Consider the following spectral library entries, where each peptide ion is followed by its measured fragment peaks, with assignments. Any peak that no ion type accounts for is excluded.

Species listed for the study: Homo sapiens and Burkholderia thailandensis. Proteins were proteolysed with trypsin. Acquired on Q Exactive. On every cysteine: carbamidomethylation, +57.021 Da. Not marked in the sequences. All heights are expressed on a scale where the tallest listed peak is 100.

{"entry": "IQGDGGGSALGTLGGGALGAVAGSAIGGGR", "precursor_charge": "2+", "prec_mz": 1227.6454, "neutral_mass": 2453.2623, "peak_list": [[175.119, 13.4, "y1"], [232.140, 8.1, "y2"], [242.150, 12.5, "b2"], [289.163, 22.4, "y3"], [346.184, 100.0, "y4"], [459.268, 35.0, "y5"], [530.304, 29.8, "y6"], [617.335, 12.1, "y7"], [654.286, 8.7, "b8-H2O"], [672.290, 12.7, "b8"], [674.358, 65.0, "y8"], [726.306, 13.6, "b9-NH3"], [743.328, 20.8, "b9"], [745.397, 99.5, "y9"], [839.390, 10.2, "b10-NH3"], [844.466, 34.7, "y10"], [856.410, 14.8, "b10"], [915.494, 19.5, "y11"], [972.523, 79.1, "y12"], [1085.604, 35.0, "y13"], [1098.565, 9.0, "y28-NH3++"], [1107.082, 15.7, "y28++"], [1110.550, 9.8, "b13-NH3"], [1156.630, 11.4, "y14"], [1213.662, 17.9, "y15"], [1219.118, 23.6, "precursor-NH3++"], [1270.676, 20.0, "y16"], [1327.709, 81.1, "y17"], [1541.821, 20.4, "y19"], [1598.874, 44.9, "y20"], [1599.882, 50.5, "y20 13C"]]}
ID confidence: 98%